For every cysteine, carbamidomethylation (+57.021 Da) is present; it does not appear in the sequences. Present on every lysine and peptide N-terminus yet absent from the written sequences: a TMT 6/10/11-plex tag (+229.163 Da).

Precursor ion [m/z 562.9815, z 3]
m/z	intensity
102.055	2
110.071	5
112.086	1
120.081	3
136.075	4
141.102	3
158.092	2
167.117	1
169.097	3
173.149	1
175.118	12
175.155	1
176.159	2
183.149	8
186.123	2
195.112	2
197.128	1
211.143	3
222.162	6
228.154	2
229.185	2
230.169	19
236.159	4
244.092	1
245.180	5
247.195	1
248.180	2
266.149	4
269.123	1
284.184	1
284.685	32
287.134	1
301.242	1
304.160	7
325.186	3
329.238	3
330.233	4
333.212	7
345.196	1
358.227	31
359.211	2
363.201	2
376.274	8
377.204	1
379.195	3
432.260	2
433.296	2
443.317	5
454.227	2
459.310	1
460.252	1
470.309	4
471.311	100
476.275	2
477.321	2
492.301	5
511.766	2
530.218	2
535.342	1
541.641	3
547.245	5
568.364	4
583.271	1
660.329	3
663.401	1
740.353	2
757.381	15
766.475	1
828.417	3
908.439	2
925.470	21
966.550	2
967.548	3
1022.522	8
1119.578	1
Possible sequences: {"QLPPPPAPINEER": "very high"}
Modified residues: only the fixed ones | Formula: C73[13C]4H124N19[15N]O22 | Intensity explained: 69% | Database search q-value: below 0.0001 | Protein match: Actin nucleation-promoting factor WAS (Was, P70315) | Precursor neutral mass: 1685.923 Da | Stretches of unproven order: N10-E11
Assigned peaks: Imm-E 102.055, Imm-R-NH3 112.086, internal PA-CO 141.102, y1-NH3 158.092, internal PP-CO 167.117, internal PA 169.097, y1 175.118, internal LP-CO 183.149, internal PP 195.112, internal LP 211.143, intact tag 230.169, internal NE 244.092, internal PPA 266.149, y2-NH3 287.134, y2 304.160, internal PIN 325.186, a1 330.233, b1 358.227, internal PPPA 363.201, y6^2 379.195, a2 443.317, internal PINE 454.227, internal PPPPA 460.252, b2 471.311, y9^2 511.766, y4-NH3 530.218, y4 547.245, b3 568.364, internal PINEE 583.271, y5 660.329, y6-NH3 740.353, y6 757.381, y7 828.417, y8-NH3 908.439, y8 925.470, y9 1022.522, y10 1119.578

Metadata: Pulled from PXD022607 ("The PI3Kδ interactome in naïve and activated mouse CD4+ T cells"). Species sampled: Mus musculus. Recorded for this sample: material: CD4+ T cell blasts; extract: streptavidin affinity purification; mixed: p110δ-AviTag vs control pull-down, unstimulated vs TCR-stimulated. Protein digestion was performed with trypsin. Measured on Q Exactive Plus (HCD).